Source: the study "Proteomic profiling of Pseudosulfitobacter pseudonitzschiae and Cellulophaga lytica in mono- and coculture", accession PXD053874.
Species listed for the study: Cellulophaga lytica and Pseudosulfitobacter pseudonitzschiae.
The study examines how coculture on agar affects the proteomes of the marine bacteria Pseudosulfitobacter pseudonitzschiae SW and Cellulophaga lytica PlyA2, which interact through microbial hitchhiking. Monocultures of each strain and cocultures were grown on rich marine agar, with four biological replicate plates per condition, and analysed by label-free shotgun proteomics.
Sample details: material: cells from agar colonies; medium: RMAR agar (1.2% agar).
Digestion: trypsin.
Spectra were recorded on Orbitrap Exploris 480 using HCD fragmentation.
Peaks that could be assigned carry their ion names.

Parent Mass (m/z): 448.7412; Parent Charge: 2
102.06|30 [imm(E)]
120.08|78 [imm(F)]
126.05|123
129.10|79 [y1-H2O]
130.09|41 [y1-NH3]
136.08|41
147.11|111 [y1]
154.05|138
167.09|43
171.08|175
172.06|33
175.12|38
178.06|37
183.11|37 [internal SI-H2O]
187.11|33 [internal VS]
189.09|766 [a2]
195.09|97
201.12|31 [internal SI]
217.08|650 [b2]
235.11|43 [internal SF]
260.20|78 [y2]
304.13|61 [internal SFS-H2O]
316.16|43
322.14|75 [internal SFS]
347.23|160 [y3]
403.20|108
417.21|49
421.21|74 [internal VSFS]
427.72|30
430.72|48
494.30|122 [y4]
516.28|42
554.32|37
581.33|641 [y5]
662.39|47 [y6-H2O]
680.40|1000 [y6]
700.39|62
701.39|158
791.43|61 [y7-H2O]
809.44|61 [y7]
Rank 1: SEVSFSIK, almost certain
Mods: none; Chemical formula: C40H65N9O14; Precursor mass error: +3.1 ppm; Backbone bonds with an ion: 7 of 7; Source protein: Putative aminopeptidase (Celly_0601, F0RAP3); Stretches of unproven order: none